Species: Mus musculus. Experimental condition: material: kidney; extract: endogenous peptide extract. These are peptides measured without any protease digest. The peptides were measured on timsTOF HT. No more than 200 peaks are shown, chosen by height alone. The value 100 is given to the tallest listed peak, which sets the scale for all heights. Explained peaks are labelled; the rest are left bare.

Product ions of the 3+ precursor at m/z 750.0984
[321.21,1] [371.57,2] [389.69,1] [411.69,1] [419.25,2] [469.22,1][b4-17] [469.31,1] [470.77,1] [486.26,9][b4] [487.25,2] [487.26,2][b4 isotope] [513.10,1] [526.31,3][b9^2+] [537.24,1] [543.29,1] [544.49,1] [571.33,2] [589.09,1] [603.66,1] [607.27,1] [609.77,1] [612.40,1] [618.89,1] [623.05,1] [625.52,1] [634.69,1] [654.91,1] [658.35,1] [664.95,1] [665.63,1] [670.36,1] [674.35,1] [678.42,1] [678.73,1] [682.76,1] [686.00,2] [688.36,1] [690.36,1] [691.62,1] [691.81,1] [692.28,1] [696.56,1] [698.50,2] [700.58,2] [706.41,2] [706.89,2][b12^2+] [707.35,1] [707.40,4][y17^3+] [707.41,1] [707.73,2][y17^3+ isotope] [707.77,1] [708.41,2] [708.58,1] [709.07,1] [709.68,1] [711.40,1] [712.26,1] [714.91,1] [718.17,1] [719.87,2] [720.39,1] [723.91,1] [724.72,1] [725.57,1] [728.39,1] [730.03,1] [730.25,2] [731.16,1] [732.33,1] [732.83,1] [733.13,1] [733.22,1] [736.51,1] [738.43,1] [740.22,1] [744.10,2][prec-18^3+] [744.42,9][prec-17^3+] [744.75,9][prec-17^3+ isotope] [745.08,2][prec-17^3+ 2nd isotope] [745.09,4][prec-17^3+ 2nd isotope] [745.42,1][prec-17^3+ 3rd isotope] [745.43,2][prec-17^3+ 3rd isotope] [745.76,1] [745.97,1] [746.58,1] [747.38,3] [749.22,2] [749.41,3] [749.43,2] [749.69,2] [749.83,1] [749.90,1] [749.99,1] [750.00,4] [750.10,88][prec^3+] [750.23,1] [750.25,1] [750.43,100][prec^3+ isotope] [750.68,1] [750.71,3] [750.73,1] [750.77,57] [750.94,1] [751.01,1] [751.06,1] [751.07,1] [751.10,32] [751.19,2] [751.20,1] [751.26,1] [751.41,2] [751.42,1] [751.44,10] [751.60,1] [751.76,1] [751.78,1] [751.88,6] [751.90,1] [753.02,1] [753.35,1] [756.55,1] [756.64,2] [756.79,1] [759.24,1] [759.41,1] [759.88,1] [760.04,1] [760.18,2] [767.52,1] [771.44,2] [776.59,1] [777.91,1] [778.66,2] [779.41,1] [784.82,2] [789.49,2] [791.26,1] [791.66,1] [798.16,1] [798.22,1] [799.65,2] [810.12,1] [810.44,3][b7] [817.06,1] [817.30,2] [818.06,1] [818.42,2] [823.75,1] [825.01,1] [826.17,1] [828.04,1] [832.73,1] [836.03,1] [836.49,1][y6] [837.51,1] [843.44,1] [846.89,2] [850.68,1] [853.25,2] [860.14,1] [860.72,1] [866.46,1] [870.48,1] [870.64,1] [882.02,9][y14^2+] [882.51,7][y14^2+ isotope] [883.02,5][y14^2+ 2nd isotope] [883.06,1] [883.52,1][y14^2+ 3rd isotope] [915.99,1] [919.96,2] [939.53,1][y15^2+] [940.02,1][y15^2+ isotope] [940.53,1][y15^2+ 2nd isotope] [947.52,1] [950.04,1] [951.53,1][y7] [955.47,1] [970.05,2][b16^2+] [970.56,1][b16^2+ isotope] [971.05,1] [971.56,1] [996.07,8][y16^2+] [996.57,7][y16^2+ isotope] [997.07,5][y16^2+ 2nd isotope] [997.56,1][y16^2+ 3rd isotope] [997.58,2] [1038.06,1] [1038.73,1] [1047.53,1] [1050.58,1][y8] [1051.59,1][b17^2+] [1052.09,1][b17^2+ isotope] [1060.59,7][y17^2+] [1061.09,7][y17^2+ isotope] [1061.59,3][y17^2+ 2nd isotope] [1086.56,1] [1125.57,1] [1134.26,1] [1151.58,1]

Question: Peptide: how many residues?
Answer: 18 residues long.

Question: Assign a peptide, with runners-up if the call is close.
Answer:
* KELDPVQKLFVDKIREYK | 99%